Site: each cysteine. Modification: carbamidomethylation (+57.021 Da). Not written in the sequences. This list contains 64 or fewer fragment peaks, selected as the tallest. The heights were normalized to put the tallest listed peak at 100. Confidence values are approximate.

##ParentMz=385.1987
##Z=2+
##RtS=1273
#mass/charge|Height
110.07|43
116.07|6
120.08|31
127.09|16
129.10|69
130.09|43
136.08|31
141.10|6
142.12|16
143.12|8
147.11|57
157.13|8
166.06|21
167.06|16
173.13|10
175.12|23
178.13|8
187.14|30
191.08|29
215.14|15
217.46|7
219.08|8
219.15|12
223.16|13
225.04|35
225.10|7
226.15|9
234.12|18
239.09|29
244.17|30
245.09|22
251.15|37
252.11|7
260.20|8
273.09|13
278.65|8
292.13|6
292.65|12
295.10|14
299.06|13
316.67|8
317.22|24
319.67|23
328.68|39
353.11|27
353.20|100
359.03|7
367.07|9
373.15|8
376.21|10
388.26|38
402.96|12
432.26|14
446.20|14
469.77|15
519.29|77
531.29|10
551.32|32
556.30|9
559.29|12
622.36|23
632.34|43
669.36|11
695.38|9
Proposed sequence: M[+15.9949]AYAGLK
P(correct): 99%
PTMs: oxidation on M1
Formula: C34H56N8O10S
Calculated mass: 768.3840 Da
Error: -1.5 ppm
Intensity explained: 36%
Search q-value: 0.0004
Protein: Cytochrome c (CYC1, A0A0F7SK75)
Location: 85-91
Species: Phaffia rhodozyma
Observed mass: 768.383 Da
Order taken from the database: none
Peak identities: 147.11 y1, 260.20 y2, 317.22 y3, 388.26 y4, 551.32 y5, 622.36 y6, 219.08 b2, 129.10 y1-H2O, 130.09 y1-NH3, 446.20 b5-CH4SO, 559.29 b6-CH4SO, 191.08 a2, 353.20 prec-CH4SO 2+, 292.13 int YAG, 136.08 Y immonium

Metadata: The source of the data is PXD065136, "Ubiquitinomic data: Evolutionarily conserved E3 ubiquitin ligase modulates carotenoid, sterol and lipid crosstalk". Species of origin: Phaffia rhodozyma. Experimental condition: strain: CBS 6938; material: cells; time: 12 h culture; extract: K-ε-GG ubiquitin remnant peptide enrichment. Digestion of the proteins employed trypsin. Fragmentation was carried out by HCD, with Q Exactive HF-X as the instrument.